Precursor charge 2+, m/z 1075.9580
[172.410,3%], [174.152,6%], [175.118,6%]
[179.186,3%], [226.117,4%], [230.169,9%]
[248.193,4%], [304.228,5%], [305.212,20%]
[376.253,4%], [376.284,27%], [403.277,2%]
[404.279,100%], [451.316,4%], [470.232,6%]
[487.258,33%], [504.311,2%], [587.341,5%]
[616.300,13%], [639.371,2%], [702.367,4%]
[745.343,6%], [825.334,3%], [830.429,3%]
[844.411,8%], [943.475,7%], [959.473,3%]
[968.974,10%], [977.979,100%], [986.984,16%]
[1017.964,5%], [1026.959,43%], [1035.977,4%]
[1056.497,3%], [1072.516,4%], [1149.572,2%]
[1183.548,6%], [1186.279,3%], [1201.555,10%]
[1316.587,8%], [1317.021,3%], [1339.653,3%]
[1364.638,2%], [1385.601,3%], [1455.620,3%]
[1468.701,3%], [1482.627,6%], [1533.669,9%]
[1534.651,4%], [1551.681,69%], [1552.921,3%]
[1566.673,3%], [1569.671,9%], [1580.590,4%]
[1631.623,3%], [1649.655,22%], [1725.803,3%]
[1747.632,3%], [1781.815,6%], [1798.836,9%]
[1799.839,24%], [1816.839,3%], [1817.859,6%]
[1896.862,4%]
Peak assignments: 175.118 (y1) | 487.258 (y4) | 616.300 (y5) | 745.343 (y6) | 844.411 (y7) | 943.475 (y8) | 1072.516 (y9) | 1201.555 (y10) | 1316.587 (y11) | 1747.632 (y14) | 404.279 (b1) | 470.232 (y4-NH3) | 1183.548 (y10-H2O) | 1385.601 (y12-H3PO4) | 1649.655 (y14-H3PO4) | 825.334 (y14-H3PO4 2+) | 1566.673 (b11-H3PO4) | 376.284 (a1) | 1026.959 (parent-H3PO4 2+) | 226.117 (internal PQ) | 305.212 (tag ion)
Sequence: (+304.21)-VPS(+79.97)S(+79.97)DEEVVEEPQSR
Certainty: 99%
Competing matches: none in contention
Mods: a TMTpro tag on the N-terminus, phosphorylation on S3 and phosphorylation on S4
Molecular formula: C77[13C]7H138N20[15N]2O39P2
Calculated monoisotopic mass: 2149.9142 Da
Mass error: -5.9 ppm
Explained intensity: 47%
Backbone bonds with an ion: 10 of 14
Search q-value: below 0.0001
Protein: 182 kDa tankyrase-1-binding protein (TNKS1BP1, Q9C0C2)
Protein positions: 1618-1632
Species: Homo sapiens
Order not shown by the fragments: P2-S4, P12-S14

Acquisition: Species listed for the study: Homo sapiens and Bos taurus. The sample: strain: Expi293; material: cell line tryptic peptides; treatment: pooled quench conditions; extract: phosphopeptide enriched (Zr IMAC); pooled channels: Tris, hydroxylamine, methylamine quench. Peptides were produced with trypsin as the protease. Fragmentation by HCD; spectra measured on Orbitrap Ascend.